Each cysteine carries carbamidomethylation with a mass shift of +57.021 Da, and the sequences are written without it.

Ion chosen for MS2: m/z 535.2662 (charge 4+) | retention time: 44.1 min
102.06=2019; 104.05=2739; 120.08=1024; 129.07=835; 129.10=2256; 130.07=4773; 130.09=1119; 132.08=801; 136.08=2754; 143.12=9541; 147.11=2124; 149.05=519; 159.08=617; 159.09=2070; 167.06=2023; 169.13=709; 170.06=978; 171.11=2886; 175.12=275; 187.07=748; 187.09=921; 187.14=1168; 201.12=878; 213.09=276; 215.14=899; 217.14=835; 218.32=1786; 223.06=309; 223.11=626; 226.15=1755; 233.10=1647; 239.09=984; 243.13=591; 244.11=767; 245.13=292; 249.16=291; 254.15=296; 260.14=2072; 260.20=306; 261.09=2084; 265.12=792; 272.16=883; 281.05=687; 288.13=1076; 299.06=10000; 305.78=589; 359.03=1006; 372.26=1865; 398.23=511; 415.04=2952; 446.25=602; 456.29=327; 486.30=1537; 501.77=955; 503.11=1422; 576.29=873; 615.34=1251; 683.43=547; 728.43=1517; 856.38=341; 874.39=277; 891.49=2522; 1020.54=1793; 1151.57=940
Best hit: GITWGEETLMEYLENPKK, almost certain, 99%
Formula: C96H148N22O31S | Calculated mass: 2137.0402 Da | Explained intensity: 61% | Protein's organism: Bos taurus | Order not shown by the fragments: G1-I2, W4-T8, P16-K17
Fragment ions: 143.12 is a2+; 171.11 is b2+; 136.08 is immonium Y; 104.05 is immonium M; 891.49 is y7+; 129.10 is y1-H2O+; 147.11 is y1+; 261.09 is int ME; 260.14 is int TW-CO; 159.09 is immonium W; 102.06 is immonium E; 372.26 is y3+; 1020.54 is y8+; 226.15 is int PK; 233.10 is int ME-CO; 486.30 is y4+; 728.43 is y6+; 615.34 is y5+; 187.14 is int IT-CO; 130.09 is y1-NH3+; 288.13 is int TW; 501.77 is y8-H2O++; 1151.57 is y9+; 215.14 is int IT; 272.16 is b3+; 576.29 is y9++; 217.14 is int LM-CO; 244.11 is int WG; 187.07 is int GE; 159.08 is int GE-CO; 446.25 is y7++; 243.13 is int LE; 856.38 is b8-H2O+; 254.15 is b3-H2O+; 245.13 is int LM; 874.39 is b8+

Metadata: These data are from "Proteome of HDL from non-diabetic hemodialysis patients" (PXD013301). The sample under study is from Homo sapiens. Experimental condition: material: HDL from plasma; clinical group: hemodialysis, non-diabetic. The peptides come from proteins digested with trypsin. Analysis was carried out on Q Exactive.